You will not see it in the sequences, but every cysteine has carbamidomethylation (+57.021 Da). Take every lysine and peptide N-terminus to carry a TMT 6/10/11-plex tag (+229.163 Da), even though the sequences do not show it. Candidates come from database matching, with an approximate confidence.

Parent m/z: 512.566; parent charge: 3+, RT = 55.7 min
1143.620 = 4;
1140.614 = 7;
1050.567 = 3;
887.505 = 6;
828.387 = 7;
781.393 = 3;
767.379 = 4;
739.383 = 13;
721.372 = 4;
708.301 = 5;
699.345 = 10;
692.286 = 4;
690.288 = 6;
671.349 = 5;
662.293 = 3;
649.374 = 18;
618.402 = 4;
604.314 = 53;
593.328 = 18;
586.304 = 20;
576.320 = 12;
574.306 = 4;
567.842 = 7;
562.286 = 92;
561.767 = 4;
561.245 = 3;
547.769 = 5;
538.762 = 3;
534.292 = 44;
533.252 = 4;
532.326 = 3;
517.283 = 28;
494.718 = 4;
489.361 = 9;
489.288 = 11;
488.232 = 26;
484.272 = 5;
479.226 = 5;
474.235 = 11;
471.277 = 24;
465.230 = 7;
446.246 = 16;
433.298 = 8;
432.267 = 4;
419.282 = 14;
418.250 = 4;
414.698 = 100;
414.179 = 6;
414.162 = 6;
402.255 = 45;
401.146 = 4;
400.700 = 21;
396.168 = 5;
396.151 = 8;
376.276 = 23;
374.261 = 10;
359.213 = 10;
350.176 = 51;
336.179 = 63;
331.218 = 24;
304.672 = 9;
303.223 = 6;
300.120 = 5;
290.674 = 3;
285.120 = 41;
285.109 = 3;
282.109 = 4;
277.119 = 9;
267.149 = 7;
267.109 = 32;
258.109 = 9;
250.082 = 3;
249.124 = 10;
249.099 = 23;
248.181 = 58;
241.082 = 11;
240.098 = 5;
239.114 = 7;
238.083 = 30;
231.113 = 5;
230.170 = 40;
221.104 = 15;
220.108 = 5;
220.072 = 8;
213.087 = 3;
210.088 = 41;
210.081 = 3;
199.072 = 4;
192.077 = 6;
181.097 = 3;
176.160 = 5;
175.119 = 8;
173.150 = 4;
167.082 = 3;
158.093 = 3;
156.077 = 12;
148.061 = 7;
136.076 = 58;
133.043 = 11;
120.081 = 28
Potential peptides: {"TACHEFFEHE": "99%"}
Modifications: only the fixed ones
Backbone bonds with an ion: 9 of 9
Protein match: Protein S100-B (S100b, P50114)
Protein positions: 83-92
Protein's organism: Mus musculus
Fragment assignments: 414.70 is b5 2+, 562.29 is b3, 350.18 is b4 2+, 402.26 is b2, 534.29 is a3, 285.12 is y2, 230.17 is cleaved tag, 267.11 is y2-H2O, 120.08 is immonium F, 488.23 is b6 2+, 331.22 is b1, 133.04 is immonium C(cam), 374.26 is a2, 699.35 is b4, 396.15 is y3-H2O, 148.06 is y1, 828.39 is b5, 414.18 is internal HEF, 690.29 is y5-H2O, 414.16 is y3, 303.22 is a1, 396.17 is internal HEF-H2O, 708.30 is y5, 479.23 is b6-H2O 2+, 671.35 is a4, 561.77 is b7 2+, 561.25 is internal HEFF

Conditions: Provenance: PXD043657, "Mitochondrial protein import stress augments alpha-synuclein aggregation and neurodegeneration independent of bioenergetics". Sample: Mus musculus. The sample: material: spinal cord, Triton X-100 insoluble fraction; extract: 0.5% Triton X-100 insoluble fraction. Digestion: trypsin. Which instrument? Orbitrap Fusion Lumos.